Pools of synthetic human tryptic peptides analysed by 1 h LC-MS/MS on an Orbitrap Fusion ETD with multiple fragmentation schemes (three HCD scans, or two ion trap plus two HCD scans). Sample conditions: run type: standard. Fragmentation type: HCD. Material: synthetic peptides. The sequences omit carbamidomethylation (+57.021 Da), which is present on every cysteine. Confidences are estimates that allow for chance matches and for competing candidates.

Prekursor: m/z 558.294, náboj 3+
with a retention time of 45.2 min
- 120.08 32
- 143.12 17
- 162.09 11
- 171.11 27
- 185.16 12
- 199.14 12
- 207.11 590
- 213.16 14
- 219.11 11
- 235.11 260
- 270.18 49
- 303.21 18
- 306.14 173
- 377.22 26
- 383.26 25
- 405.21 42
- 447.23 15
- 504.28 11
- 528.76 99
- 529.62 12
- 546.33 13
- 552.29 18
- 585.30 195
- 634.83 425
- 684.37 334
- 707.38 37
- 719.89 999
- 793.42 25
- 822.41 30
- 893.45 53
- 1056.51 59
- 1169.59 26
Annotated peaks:
  303.21 y2 +RK
  707.38 y5 +FQE
  822.41 y6 +D
  893.45 y7 +A
  447.23 y7^2
  1056.51 y8 +Y
  528.76 y8^2
  1169.59 y9 +L
  585.30 y9^2
  634.83 y10^2 +V
  684.37 y11^2 +V
  719.89 y12^2 +A
  793.42 y13^2 +F
  235.11 b2 +SF
  306.14 b3 +A
  405.21 b4 +V
  504.28 b5 +V
  207.11 a2
  377.22 a4
  552.29 precursor-18^3
  143.12 internal AV-28
  171.11 internal AV
  185.16 internal VL-28
  199.14 internal VV
  213.16 internal VL
  219.11 internal FA
  270.18 internal AVV
  383.26 internal AVVL
  120.08 Imm-F
Peptide: SFAVVLYADFQERK (confidence 99%)
Modified residues: none
Monoisotopic mass: 1671.8621 Da
Intensity explained: 99%
Bonds covered: 10 of 13
Observed mass: 1671.860 Da
Stretches of unproven order: F10-E12, R13-K14